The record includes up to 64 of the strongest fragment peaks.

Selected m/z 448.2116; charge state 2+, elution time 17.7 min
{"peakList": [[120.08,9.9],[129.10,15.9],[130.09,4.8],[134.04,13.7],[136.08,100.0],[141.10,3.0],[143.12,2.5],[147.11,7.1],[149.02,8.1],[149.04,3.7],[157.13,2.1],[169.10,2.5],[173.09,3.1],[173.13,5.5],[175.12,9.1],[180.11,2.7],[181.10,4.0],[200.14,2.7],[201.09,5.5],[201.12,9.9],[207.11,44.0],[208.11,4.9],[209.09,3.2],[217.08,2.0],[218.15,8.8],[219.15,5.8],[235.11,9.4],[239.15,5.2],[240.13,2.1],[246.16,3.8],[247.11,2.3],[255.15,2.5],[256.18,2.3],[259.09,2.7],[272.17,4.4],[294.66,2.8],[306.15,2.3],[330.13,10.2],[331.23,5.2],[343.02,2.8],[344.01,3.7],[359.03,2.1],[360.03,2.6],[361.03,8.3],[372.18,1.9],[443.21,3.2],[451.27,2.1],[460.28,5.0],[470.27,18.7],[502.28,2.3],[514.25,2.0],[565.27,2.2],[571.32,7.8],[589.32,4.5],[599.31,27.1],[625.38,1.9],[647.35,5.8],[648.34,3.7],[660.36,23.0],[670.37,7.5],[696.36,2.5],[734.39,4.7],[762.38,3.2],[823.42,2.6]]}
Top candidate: VRVDEYD, 0.80; other, 0.20
Explained peaks:
y1	134.04
Imm-Y	136.08
b2-NH3	239.15
b2	256.18
b4	470.27
a5	571.32
b5	599.31
a6	734.39
b6	762.38

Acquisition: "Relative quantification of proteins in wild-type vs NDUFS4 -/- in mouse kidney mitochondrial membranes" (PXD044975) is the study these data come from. Sampled organism(s): Mus musculus. enzyme=trypsin. Mass spectrometer Q Exactive HF, fragmentation HCD.